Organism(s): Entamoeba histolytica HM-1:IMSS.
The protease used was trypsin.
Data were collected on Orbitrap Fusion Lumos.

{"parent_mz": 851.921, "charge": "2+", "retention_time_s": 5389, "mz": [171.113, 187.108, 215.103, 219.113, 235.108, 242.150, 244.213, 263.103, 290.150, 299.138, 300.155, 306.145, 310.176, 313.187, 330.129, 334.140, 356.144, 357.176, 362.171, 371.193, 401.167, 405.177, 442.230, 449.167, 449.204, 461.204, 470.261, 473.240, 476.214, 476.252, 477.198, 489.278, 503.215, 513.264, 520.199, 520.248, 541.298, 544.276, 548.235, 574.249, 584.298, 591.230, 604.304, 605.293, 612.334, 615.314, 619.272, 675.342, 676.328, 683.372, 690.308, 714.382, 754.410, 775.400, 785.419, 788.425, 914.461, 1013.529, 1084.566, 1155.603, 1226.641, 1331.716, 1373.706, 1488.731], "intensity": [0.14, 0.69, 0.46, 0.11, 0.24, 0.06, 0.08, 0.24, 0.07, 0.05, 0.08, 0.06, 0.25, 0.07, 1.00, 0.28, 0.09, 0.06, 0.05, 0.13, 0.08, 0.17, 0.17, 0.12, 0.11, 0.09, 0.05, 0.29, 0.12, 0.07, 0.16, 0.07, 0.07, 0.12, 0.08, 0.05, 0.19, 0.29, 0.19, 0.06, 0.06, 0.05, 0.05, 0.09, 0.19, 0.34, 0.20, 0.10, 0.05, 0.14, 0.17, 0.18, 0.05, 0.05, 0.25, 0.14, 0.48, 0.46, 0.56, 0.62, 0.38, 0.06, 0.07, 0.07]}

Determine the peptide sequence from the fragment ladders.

For the precursor at m/z 851.921 in charge state 2+, the neutral mass is 1701.827 Da.

y-ion series, C-terminus onward, starting at 19.018 (water plus a proton):
y2 310.176: +291.158 = a gap that may be K + Y (this step gives no order)
y3 473.240: +163.064 = Y
y4 544.276: +71.036 = A
y5 615.314: +71.038 = A
y6 714.382: +99.068 = V
y7 785.419: +71.037 = A
y8 914.461: +129.042 = E
y9 1013.529: +99.068 = V
y10 1084.566: +71.037 = A
y11 1155.603: +71.037 = A
y12 1226.641: +71.038 = A
y13 1373.706: +147.065 = F
y14 1488.731: +115.025 = D
Intact peptide (MH+) less the final y ion: 214.10 = a gap that may be D + V (this step gives no order)

With a proton (1.007) as the starting point, the b ladder from the N-terminus reads:
b2 215.103: +214.096 = a gap that may be D + V (this step gives no order)
b3 330.129: +115.026 = D
b4 477.198: +147.069 = F
b5 548.235: +71.037 = A
b6 619.272: +71.037 = A
b7 690.308: +71.036 = A

Together the steps give {214.096}DFAAAVEAVAAY{291.158}, with each open stretch written as its mass.

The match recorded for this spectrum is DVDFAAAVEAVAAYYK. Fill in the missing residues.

214.096: DV, 214.095 by calculation
291.158: YK, 291.158 by calculation
Its calculated mass is 1701.825 Da, and the precursor gives 1701.827.

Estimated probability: 99%
Matched peaks: [(187.108, "a2"), (215.103, "b2"), (219.113, "internal FA"), (235.108, "internal AY"), (242.150, "internal AAV"), (263.103, "internal DF"), (290.150, "internal FAA"), (300.155, "internal AVE"), (306.145, "internal AAY"), (310.176, "y2"), (313.187, "internal AAAV"), (330.129, "b3"), (334.140, "internal DFA"), (362.171, "internal VDF"), (371.193, "internal AAVE"), (405.177, "internal DFAA"), (449.204, "a4"), (473.240, "y3"), (477.198, "b4"), (544.276, "y4"), (548.235, "b5"), (615.314, "y5"), (619.272, "b6"), (690.308, "b7"), (714.382, "y6"), (785.419, "y7"), (914.461, "y8"), (1013.529, "y9"), (1084.566, "y10"), (1155.603, "y11"), (1226.641, "y12"), (1373.706, "y13"), (1488.731, "y14")]
Further peaks fit a co-eluting peptide: AVLDQFVVTHIELSTIIADVSQR, 3+, precursor 852.13. Ions: b2 171.113, y4 489.278, y5 604.304, y6 675.342, y7 788.425, y12 1331.716